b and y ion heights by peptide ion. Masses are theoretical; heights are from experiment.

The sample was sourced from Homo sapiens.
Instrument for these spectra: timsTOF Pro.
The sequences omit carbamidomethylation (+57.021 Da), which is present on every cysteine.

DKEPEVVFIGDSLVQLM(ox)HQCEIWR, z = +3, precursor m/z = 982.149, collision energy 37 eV
373.172 Th, 84 <b3>
698.336 Th, 40 <b6>
708.829 Th, 56 <y10++>
763.356 Th, 44 <y5>
797.404 Th, 6 <b7>
858.421 Th, 100 <y13++>
944.446 Th, 19 <y15++>
1028.473 Th, 43 <y7>
1074.522 Th, 30 <y17++>
1091.546 Th, 19 <b19++>
1173.590 Th, 32 <y19++>
1286.638 Th, 37 <y21++>

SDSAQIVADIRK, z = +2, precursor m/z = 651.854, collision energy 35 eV
290.098 Th, 59 <b3>
361.135 Th, 61 <b4>
416.298 Th, 83 <y3>
489.194 Th, 65 <b5>
531.325 Th, 67 <y4>
602.362 Th, 62 <y5>
701.346 Th, 43 <b7>
701.430 Th, 92 <y6>
814.515 Th, 25 <y7>
942.573 Th, 100 <y8>
1156.596 Th, 55 <b11>

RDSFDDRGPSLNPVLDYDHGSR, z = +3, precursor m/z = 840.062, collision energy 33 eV
456.231 Th, 95 <y4>
621.263 Th, 56 <b5>
623.794 Th, 78 <b11++>
734.322 Th, 100 <y6>
736.290 Th, 74 <b6>
892.932 Th, 62 <b16++>
949.412 Th, 29 <b8>
949.461 Th, 43 <y17++>
962.433 Th, 48 <y8>
1031.977 Th, 54 <b18++>
1100.506 Th, 41 <b19++>

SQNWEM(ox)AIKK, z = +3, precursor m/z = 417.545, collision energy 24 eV
275.208 Th, 81 <y2>
388.292 Th, 88 <y3>
459.329 Th, 84 <y4>
518.268 Th, 100 <y8++>
606.364 Th, 22 <y5>
735.407 Th, 21 <y6>
1035.529 Th, 41 <y8>

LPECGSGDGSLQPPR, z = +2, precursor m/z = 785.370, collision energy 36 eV
211.144 Th, 100 <b2>
340.187 Th, 53 <b3>
369.224 Th, 100 <y3>
497.283 Th, 52 <y4>
500.217 Th, 45 <b4>
557.239 Th, 69 <b5>
610.367 Th, 33 <y5>
644.271 Th, 56 <b6>
697.399 Th, 29 <y6>
701.292 Th, 13 <b7>
754.421 Th, 91 <y7>
816.319 Th, 27 <b8>
926.469 Th, 37 <y9>
960.373 Th, 26 <b10>
1013.501 Th, 63 <y10>
1070.522 Th, 15 <y11>
1201.515 Th, 29 <b12>
1230.553 Th, 58 <y12>
1359.596 Th, 45 <y13>
1456.649 Th, 41 <y14>

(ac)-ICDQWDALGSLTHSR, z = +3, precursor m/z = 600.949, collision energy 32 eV
262.151 Th, 40 <y2>
316.133 Th, 17 <b2>
350.690 Th, 13 <y6++>
379.201 Th, 31 <y7++>
399.210 Th, 54 <y3>
431.159 Th, 22 <b3>
435.743 Th, 26 <y8++>
471.262 Th, 26 <y9++>
500.258 Th, 35 <y4>
528.775 Th, 9 <y10++>
559.218 Th, 13 <b4>
613.342 Th, 26 <y5>
621.815 Th, 24 <y11++>
685.844 Th, 3 <y12++>
700.374 Th, 21 <y6>
743.358 Th, 19 <y13++>
745.297 Th, 13 <b5>
757.395 Th, 100 <y7>
823.373 Th, 35 <y14++>
860.324 Th, 15 <b6>
870.479 Th, 16 <y8>
931.361 Th, 18 <b7>
941.516 Th, 13 <y9>
1056.543 Th, 7 <y10>
1242.623 Th, 11 <y11>

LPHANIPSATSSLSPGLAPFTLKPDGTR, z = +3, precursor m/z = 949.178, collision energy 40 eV
333.188 Th, 56 <y3>
348.203 Th, 8 <b3>
419.240 Th, 23 <b4>
444.251 Th, 64 <y8++>
448.215 Th, 38 <y4>
501.772 Th, 28 <b10++>
517.785 Th, 25 <y9++>
533.283 Th, 48 <b5>
545.268 Th, 89 <y5>
545.288 Th, 40 <b11++>
566.311 Th, 46 <y10++>
588.804 Th, 100 <b12++>
601.830 Th, 60 <y11++>
645.346 Th, 53 <b13++>
646.367 Th, 80 <b6>
673.363 Th, 38 <y6>
686.883 Th, 33 <y13++>
688.862 Th, 85 <b14++>
735.409 Th, 69 <y14++>
743.420 Th, 20 <b7>
765.899 Th, 51 <b16++>
778.925 Th, 71 <y15++>
786.447 Th, 32 <y7>
822.441 Th, 41 <b17++>
830.452 Th, 36 <b8>
835.467 Th, 15 <y16++>
857.960 Th, 80 <b18++>
887.495 Th, 32 <y8>
901.489 Th, 31 <b9>
906.486 Th, 55 <b19++>
1002.537 Th, 7 <b10>
1034.563 Th, 52 <y9>
1100.584 Th, 19 <y22++>
1131.616 Th, 43 <y10>
1151.134 Th, 18 <b23++>
1157.126 Th, 38 <y23++>
1176.601 Th, 38 <b12>
1202.653 Th, 23 <y11>
1214.148 Th, 44 <y24++>
1249.666 Th, 39 <y25++>
1289.685 Th, 31 <b13>
1318.196 Th, 22 <y26++>
1372.758 Th, 15 <y13>
1376.717 Th, 28 <b14>
1469.811 Th, 18 <y14>

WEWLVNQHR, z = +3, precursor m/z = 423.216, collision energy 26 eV
312.178 Th, 31 <y2>
316.129 Th, 64 <b2>
327.178 Th, 100 <y5++>
440.236 Th, 62 <y3>
502.208 Th, 62 <b3>
554.279 Th, 67 <y4>
653.348 Th, 14 <y5>
766.432 Th, 34 <y6>
828.404 Th, 55 <b6>